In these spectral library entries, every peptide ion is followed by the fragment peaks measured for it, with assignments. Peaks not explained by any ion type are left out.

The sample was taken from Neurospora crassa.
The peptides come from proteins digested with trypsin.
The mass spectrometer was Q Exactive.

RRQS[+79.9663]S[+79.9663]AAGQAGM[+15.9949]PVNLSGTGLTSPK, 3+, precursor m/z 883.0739
101.071 33 immonium Q
112.088 25 immonium R-NH3
129.103 100 y1-H2O
130.087 18 y1-NH3
147.113 43 y1
157.097 11 y3-H2O++
226.156 24 y2-H2O
244.166 89 y2
311.172 36 int. PVN
331.199 26 y3
374.666 31 b6-H3PO4++
432.244 25 y4
510.292 25 b4-H3PO4
551.716 23 b9++
566.759 23 b11-H3PO4++
587.229 9 b10++
602.355 19 y6
608.273 10 b4
615.741 43 b11++
677.291 10 b5-H3PO4
689.254 10 b12++
760.421 24 y8
819.378 11 b7-H3PO4
847.462 48 y9
960.538 18 y10
1074.584 36 y11
1270.708 46 y13
ID confidence: 0.99

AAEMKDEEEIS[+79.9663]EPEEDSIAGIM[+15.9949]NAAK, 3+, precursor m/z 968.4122
102.055 29 immonium E
115.087 48 a2
129.103 77 y1-H2O
130.087 25 y1-NH3
143.082 62 b2
147.113 38 y1
200.140 9 y2-H2O
201.124 11 y2-NH3
218.151 23 y2
244.131 10 a3
272.125 59 b3
289.187 11 y3
333.121 13 int. M[+15.9949]NA
356.147 66 int. EPE
374.121 12 int. DEE
375.172 10 a4
403.165 12 b4
403.231 35 y4
471.172 67 int. PEED
486.269 28 y5-CH4SO
550.268 41 y5
558.203 23 int. PEEDS
628.273 13 b6-H2O
646.294 18 b6
656.374 44 y7-CH4SO
663.351 17 y6
672.785 17 b12-H3PO4++
720.375 77 y7
727.412 62 y8-CH4SO
775.328 16 b7
791.410 100 y8
840.498 9 y9-CH4SO
904.368 13 b8
927.524 11 y10-CH4SO
1033.418 22 b9
1042.550 12 y11-CH4SO
1106.556 17 y11
1146.509 12 b10
1235.599 9 y12
1344.575 19 b12-H3PO4
ID confidence: 0.99

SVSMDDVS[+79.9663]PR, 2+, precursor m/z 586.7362
104.053 2 immonium M
112.088 4 immonium R-NH3
158.093 4 y1-NH3
159.113 100 a2
169.097 5 b2-H2O
175.119 24 y1
187.108 25 b2
191.085 12 int. SM-CO
219.080 4 int. SM
254.161 5 y2-H2O
255.146 4 y2-NH3
256.129 10 b3-H2O
272.172 32 y2
274.140 9 b3
341.191 5 y3-H3PO4
439.175 1 y3
440.262 24 y4-H3PO4
555.290 12 y5-H3PO4
670.316 20 y6-H3PO4
768.298 5 y6
801.354 9 y7-H3PO4
888.389 36 y8-H3PO4
ID confidence: 0.99

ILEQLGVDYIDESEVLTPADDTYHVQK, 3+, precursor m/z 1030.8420
101.072 35 immonium Q
102.056 30 immonium E
110.072 100 immonium H
129.103 60 y1-H2O
130.087 18 y1-NH3
136.076 57 immonium Y
147.113 28 y1
199.181 90 a2
227.176 69 b2
258.146 19 y2-NH3
272.124 20 int. GVD
275.172 17 y2
284.124 31 int. PAD
353.182 22 int. LEQ-H2O
356.220 22 b3
371.193 40 int. LEQ
374.241 14 y3
484.277 36 b4
507.213 13 int. DYID
511.302 36 y4
587.279 36 y10++
597.362 13 b5
753.451 14 b7
775.413 19 y6
890.434 16 y7
1005.464 19 y8
1013.539 13 b9-H2O
1076.506 15 y9
1173.554 94 y10
1274.609 33 y11
1387.689 18 y12
ID confidence: 0.99

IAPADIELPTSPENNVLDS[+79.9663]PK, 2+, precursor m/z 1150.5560
129.103 8 y1-H2O
147.113 4 y1
157.134 3 a2
185.129 3 b2
226.155 3 y2-H2O
240.135 5 int. APA
244.166 10 y2
282.182 3 b3
284.125 100 int. PAD
313.188 4 y3-H3PO4
355.162 13 int. APAD
356.219 6 int. IEL
358.162 8 int. DIE
397.209 29 int. PADI
428.213 6 y4-H3PO4
429.201 4 int. ADIE
440.254 5 a5
450.236 8 b5-H2O
468.246 11 b5
526.253 43 int. PADIE
541.299 7 y5-H3PO4
554.261 4 int. PENNV
581.326 3 b6
682.377 5 a7
692.361 3 b7-H2O
710.374 13 b7
738.346 3 y6
851.400 3 y15-H2O++
868.454 3 y8-H3PO4
1094.552 11 y10-H3PO4
1181.577 3 y11-H3PO4
1192.520 6 y10
1379.684 23 y13-H3PO4
1477.663 13 y13
ID confidence: 0.99